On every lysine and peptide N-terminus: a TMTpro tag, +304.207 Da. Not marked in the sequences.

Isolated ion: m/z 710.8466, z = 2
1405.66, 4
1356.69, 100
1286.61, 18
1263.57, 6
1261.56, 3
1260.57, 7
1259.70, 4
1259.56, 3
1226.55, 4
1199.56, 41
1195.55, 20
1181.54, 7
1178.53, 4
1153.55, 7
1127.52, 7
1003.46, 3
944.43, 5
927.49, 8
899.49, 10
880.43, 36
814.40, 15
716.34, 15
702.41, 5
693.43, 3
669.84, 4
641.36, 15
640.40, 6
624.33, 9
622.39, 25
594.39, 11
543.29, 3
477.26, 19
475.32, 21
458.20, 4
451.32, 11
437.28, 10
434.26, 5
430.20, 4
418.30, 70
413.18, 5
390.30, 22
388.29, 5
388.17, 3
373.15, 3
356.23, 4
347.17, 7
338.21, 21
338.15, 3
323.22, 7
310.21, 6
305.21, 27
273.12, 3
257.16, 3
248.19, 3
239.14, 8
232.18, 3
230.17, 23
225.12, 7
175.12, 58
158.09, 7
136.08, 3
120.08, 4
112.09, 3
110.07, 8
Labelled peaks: y1 175.12, y3 347.17, y7 944.43, b2 477.26, b3 624.33, b4 814.40, b5 927.49, y1-NH3 158.09, y2-NH3 273.12, y4-CH4SO 430.20, y5-CH4SO 543.29, y7-CH4SO 880.43, a5 899.49, imm R-NH3 112.09, imm F 120.08, whole tag 305.21
Interpretation: GDFW(kyn)LM(ox)GDR, highly likely
Modifications: oxidation to kynurenine on W4 and oxidation on M6
Chemical formula: C56[13C]7H94N14[15N]2O19S
Calculated monoisotopic mass: 1419.6777 Da
Error: +0.6 ppm
Source protein: Acyl-coenzyme A synthetase ACSM2, mitochondrial (Acsm2, Q8K0L3)
Protein's organism: Mus musculus

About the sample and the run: The origin of the sample is Mus musculus. Sample details: strain: C57BL/6J; genotype: wild type; mixed in run: ages 6, 15, 24 and 30 months. The protein sample was treated with trypsin for digestion. These spectra were measured on Orbitrap Fusion Lumos.